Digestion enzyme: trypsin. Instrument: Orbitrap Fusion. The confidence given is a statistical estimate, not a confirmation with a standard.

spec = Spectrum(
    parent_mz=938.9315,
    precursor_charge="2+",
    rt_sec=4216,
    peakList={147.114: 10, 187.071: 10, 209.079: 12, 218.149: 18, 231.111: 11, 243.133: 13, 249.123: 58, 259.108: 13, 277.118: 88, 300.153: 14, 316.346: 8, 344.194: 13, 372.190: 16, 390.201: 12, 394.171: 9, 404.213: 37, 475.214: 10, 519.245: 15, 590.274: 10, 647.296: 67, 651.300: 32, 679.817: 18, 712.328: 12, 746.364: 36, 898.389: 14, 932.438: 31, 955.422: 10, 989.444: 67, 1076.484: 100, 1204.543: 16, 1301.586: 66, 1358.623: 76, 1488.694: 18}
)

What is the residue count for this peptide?
Residues: 20.

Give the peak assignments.
147.114 y1, 218.149 y2, 404.213 y4, 590.274 y6, 647.296 y7, 746.364 y8, 932.438 y10, 989.444 y11, 1076.484 y12, 1204.543 y14, 1301.586 y15, 651.300 y15++, 679.817 y16++, 277.118 b2, 390.201 b3, 519.245 b4, 1358.623 b15, 259.108 b2-H2O, 372.190 b3-H2O, 712.328 b7-H2O, 249.123 a2, 187.071 internal-EG, 243.133 internal-LE, 300.153 internal-LEG

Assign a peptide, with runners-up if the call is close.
{"EFLEGPGASGGEVGADGEAK": 0.99}